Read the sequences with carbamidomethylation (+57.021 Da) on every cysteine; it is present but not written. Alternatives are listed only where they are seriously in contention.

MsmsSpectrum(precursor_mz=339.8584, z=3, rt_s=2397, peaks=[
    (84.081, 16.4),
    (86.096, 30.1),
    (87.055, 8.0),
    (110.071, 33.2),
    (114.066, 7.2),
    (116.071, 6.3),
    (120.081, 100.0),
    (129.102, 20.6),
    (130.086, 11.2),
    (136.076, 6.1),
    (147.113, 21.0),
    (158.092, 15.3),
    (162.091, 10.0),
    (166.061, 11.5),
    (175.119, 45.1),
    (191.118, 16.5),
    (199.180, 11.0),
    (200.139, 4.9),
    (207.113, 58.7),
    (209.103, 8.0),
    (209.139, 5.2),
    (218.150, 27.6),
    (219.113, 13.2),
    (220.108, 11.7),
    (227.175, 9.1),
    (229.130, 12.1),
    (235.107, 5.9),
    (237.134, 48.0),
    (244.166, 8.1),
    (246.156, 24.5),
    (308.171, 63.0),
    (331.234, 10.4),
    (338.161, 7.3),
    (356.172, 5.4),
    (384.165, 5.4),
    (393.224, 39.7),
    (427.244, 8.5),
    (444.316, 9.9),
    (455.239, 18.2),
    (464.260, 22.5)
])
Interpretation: VHAFVAFAR 0.99
Modifications: none
Elemental formula: C49H72N14O10
Mass error: -2.2 ppm
Source protein: Thrombospondin type 1 domain-containing protein (TGRH88_065850, A0A7J6JXE5)
Observed mass: 1016.553 Da
Residues whose order the peaks leave open: V1-H2
Fragment annotation: 120.081 -> immonium F | 308.171 -> b3 | 237.134 -> b2 | 175.119 -> y1 | 393.224 -> y3 | 110.071 -> immonium H | 246.156 -> y2 | 464.260 -> y4 | 455.239 -> b4 | 191.118 -> int(AF-CO) | 158.092 -> y1-NH3 | 219.113 -> int(AF) | 229.130 -> y2-NH3 | 427.244 -> a4 | 209.103 -> int(HA) | 356.172 -> int(HAF) | 209.139 -> a2

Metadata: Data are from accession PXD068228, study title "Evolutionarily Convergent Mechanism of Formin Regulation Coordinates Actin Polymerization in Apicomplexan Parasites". The sample originates from Toxoplasma gondii ME49. Sample conditions: strain: ME49; extract: in-gel tryptic digest. Digestion enzyme: trypsin. Source instrument: Orbitrap Eclipse.